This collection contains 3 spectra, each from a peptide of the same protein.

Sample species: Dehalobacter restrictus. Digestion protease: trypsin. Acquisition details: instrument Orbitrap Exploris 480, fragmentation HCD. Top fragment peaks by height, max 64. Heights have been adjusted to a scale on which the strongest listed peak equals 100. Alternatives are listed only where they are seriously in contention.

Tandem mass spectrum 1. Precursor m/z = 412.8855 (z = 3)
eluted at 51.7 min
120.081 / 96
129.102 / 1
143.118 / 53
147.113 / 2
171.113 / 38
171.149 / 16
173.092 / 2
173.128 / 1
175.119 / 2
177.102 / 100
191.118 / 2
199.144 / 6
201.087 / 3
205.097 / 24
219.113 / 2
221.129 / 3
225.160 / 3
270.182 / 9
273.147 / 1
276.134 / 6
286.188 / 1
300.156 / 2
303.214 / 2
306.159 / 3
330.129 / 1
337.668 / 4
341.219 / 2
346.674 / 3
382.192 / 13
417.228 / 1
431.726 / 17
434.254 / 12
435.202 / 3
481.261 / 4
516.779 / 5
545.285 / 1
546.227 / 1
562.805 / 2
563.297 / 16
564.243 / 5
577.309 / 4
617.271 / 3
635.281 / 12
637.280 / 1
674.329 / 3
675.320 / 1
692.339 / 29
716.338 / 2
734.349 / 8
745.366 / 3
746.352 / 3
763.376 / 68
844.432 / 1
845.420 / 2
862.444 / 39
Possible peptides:
1) GFAVVAEEMRK | very strong, 99%
Interpreted peaks:
- Imm-F, 120.081
- y1-18, 129.102
- internal AV-28, 143.118
- y1, 147.113
- internal AV, 171.113
- internal VV-28, 171.149
- internal AE-28, 173.092
- a2, 177.102
- internal FA-28, 191.118
- internal VV, 199.144
- internal AE, 201.087
- b2, 205.097
- internal FA, 219.113
- internal AVV, 270.182
- y4-18^2, 273.147
- b3, 276.134
- y2-17, 286.188
- internal VAE, 300.156
- y2, 303.214
- internal AEE, 330.129
- y5-18^2, 337.668
- internal AVVA, 341.219
- y5^2, 346.674
- y6^2, 382.192
- y3-17, 417.228
- y7^2, 431.726
- y3, 434.254
- y8^2, 481.261
- y9^2, 516.779
- y4-18, 545.285
- y4, 563.297
- y5-18, 674.329
- y5, 692.339
- y6-18, 745.366
- y6-17, 746.352
- y6, 763.376
- y7-18, 844.432
- y7-17, 845.420
- y7, 862.444

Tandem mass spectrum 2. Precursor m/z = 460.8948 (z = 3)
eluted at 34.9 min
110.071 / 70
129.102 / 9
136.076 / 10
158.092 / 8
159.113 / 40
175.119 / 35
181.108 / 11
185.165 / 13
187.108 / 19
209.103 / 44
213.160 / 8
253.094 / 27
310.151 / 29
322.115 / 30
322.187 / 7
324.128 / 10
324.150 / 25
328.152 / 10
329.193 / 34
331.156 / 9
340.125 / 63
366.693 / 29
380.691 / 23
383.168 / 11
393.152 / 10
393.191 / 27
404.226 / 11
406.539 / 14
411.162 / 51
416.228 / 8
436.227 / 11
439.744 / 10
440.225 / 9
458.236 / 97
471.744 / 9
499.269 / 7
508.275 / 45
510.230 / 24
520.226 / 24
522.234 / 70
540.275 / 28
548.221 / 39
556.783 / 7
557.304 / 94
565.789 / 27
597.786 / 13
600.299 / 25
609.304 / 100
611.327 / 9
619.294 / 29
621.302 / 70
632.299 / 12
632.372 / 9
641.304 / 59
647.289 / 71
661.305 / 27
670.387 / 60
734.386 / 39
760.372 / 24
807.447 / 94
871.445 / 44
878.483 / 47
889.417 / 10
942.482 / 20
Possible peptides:
1) VSDHAHLVEAM[Oxidation]R | very strong, 99%
Interpreted peaks:
- Imm-H, 110.071
- y1-17, 158.092
- a2, 159.113
- y1, 175.119
- b2, 187.108
- internal SDH-18, 322.115
- internal AHL, 322.187
- internal DHA, 324.128
- b6^2, 324.150
- y3-64, 329.193
- internal SDH, 340.125
- b7^2, 380.691
- y3, 393.191
- y7-64^2, 404.226
- internal SDHA, 411.162
- y7^2, 436.227
- y8-64^2, 439.744
- y4-64, 458.236
- y8^2, 471.744
- y9-64^2, 508.275
- b5, 510.230
- y4, 522.234
- y9^2, 540.275
- y5-64, 557.304
- y10-64^2, 565.789
- y10^2, 597.786
- y11-64^2, 609.304
- a6, 619.294
- y5, 621.302
- y11-18^2, 632.299
- y11^2, 641.304
- b6, 647.289
- y6-64, 670.387
- y6, 734.386
- b7, 760.372
- y7-64, 807.447
- y7, 871.445
- y8-64, 878.483
- y8, 942.482

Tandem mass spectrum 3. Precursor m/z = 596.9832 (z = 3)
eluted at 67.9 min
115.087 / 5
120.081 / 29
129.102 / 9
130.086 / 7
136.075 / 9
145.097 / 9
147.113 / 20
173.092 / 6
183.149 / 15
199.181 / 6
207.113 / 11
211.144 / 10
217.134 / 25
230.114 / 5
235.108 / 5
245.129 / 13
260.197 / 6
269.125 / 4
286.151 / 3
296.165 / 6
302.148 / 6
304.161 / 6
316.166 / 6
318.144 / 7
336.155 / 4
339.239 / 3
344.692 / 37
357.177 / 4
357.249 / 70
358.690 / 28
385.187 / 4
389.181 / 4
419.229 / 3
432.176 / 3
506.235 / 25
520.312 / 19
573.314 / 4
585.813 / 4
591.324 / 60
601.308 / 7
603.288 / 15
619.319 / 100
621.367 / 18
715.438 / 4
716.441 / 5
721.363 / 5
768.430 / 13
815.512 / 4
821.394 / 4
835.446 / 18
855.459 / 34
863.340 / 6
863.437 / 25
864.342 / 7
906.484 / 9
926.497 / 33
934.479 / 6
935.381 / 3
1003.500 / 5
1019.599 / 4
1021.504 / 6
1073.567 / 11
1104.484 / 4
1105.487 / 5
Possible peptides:
1) ERYGIPFASFTYPIK | very strong, 99%
Interpreted peaks:
- Imm-F, 120.081
- y1-18, 129.102
- y1-17, 130.086
- Imm-Y, 136.075
- y1, 147.113
- internal IP-28, 183.149
- internal SF-28, 207.113
- internal IP, 211.144
- internal PF-28, 217.134
- internal SF, 235.108
- internal PF, 245.129
- y2, 260.197
- b2-17, 269.125
- b2, 286.151
- internal PFA, 316.166
- internal SFT-18, 318.144
- internal SFT, 336.155
- y3-18, 339.239
- y3, 357.249
- b6^2, 358.690
- y7-18^2, 419.229
- b4, 506.235
- y4, 520.312
- y10^2, 585.813
- a5, 591.324
- b5-18, 601.308
- b5, 619.319
- y5, 621.367
- y6, 768.430
- a7, 835.446
- y7, 855.459
- b7, 863.437
- a8, 906.484
- y8, 926.497
- b8, 934.479
- b9-18, 1003.500
- b9, 1021.504
- y9, 1073.567

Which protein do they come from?
Chemotaxis protein (GQ588_03170, A0A857DFY5).

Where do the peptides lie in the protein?
VSDHAHLVEAMR (62-73), ERYGIPFASFTYPIK (85-99), GFAVVAEEMRK (204-214).

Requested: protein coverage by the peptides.
covered=38; length=286 residues; coverage=13%